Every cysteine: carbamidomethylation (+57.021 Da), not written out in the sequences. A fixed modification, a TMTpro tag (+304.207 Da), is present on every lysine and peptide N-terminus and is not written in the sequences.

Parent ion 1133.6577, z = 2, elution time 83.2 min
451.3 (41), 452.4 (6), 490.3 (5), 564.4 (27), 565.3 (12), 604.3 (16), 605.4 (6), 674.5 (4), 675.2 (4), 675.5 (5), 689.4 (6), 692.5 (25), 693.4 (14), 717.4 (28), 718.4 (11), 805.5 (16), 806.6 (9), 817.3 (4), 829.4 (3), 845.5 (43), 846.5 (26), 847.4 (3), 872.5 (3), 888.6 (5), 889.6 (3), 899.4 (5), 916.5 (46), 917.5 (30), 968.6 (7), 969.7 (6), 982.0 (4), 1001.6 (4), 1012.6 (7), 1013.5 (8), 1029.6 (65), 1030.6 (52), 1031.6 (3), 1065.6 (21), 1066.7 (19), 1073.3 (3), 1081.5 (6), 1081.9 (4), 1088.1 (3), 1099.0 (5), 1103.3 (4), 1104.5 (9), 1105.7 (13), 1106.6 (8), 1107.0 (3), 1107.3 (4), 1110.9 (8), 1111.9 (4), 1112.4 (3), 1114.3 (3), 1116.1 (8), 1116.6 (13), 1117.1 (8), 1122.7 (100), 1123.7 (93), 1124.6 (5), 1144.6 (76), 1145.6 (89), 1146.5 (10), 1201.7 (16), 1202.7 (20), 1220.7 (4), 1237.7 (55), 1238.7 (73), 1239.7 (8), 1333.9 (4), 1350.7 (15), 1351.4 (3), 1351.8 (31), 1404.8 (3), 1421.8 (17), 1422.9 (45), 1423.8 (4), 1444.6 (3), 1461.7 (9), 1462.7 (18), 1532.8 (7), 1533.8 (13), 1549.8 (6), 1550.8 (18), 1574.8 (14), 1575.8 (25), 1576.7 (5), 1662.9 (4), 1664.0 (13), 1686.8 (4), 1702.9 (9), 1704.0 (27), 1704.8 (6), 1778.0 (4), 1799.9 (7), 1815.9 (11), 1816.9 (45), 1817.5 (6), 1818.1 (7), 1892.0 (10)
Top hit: ANNLQAIDGPYLQIK [99%]
Calculated mass: 2265.2978 Da; Error: +1.3 ppm; Explained intensity: 56%; Protein match: L-malyl-CoA/beta-methylmalyl-CoA lyase, actinobacterial type (KY5_6785c, A0A291QK24); Organism: Streptomyces formicae; Measured neutral mass: 2265.301 Da; Order not shown by the fragments: A1-N2
Annotated peaks:
451.3  y1
452.4  y1 isotope
490.3  b2
564.4  y2
565.3  y2 isotope
604.3  b3
605.4  b3 isotope
674.5  y3-H2O
689.4  a4
692.5  y3
693.4  y3 isotope
717.4  b4
718.4  b4 isotope
805.5  y4
806.6  y4 isotope
845.5  b5
846.5  b5 isotope
888.6  a6
899.4  b6-NH3
916.5  b6
917.5  b6 isotope
968.6  y5
1001.6  a7
1012.6  b7-NH3
1029.6  b7
1030.6  b7 isotope
1065.6  y6
1105.7  y7-NH3
1106.6  y7-NH3 isotope
1116.6  a8
1122.7  y7
1144.6  b8
1201.7  b9
1220.7  y8-NH3
1237.7  y8
1333.9  y9-NH3
1350.7  y9
1404.8  y10-NH3
1421.8  y10
1444.6  b11-NH3
1461.7  b11
1532.8  y11-NH3
1549.8  y11
1574.8  b12
1662.9  y12
1702.9  b13
1815.9  b14

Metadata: The biological material was derived from Streptomyces formicae. Conditions of this sample: material: whole-cell biomass; medium: SFM agar; time: 5 days growth. Digestion was done with trypsin. MS instrument: Orbitrap Eclipse | fragmentation: CID. Fragment tolerance: 0.5 m/z.